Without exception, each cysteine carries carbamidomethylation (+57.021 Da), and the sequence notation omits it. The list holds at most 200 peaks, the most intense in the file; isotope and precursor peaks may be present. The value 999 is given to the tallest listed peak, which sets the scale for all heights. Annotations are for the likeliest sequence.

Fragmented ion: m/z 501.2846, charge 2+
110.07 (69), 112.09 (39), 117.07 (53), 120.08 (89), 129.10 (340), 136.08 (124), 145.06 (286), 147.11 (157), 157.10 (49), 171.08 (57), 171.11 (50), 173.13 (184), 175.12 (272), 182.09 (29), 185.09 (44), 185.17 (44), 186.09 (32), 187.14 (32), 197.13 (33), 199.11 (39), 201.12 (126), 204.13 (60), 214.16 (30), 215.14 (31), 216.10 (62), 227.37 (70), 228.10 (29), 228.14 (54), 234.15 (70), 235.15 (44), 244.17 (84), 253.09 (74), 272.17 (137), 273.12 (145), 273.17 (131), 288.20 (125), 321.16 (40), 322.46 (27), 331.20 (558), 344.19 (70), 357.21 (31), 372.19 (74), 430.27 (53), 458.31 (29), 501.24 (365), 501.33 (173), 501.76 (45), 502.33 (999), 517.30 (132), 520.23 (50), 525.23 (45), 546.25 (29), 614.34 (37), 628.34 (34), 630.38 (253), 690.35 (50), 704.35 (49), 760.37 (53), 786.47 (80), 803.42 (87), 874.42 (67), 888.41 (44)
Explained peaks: 117.07 = a2, 129.10 = y1-H2O, 145.06 = b2, 147.11 = y1, 186.09 = int GAG, 216.10 = b3, 228.14 = int AGV, 234.15 = y2, 273.12 = b4, 331.20 = y3, 344.19 = a5, 357.21 = int GVIS, 372.19 = b5, 430.27 = y4, 517.30 = y5, 630.38 = y6, 786.47 = y8
Possible peptides: {"SGAGVISVPSK": "very strong"}
Formula: C43H76N12O15; Theoretical neutral mass: 1000.5553 Da; Mass error: -0.7 ppm; Explained intensity: 36%; Backbone bonds with an ion: 9 of 10; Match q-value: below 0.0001; Protein match: Endosome/lysosome-associated apoptosis and autophagy regulator family member 2 (ELAPOR2, A8MWY0); Neutral mass: 1000.555 Da

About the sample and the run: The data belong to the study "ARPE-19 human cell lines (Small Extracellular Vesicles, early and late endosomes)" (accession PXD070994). Species of origin: Homo sapiens. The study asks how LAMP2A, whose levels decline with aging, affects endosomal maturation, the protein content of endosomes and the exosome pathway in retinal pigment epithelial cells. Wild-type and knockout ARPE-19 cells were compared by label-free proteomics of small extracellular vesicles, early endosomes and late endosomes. Recorded for this sample: strain: ARPE-19; material: late endosomes; genotype: wild type. Digestion enzyme: trypsin. Mass spectrometer used: Q Exactive HF.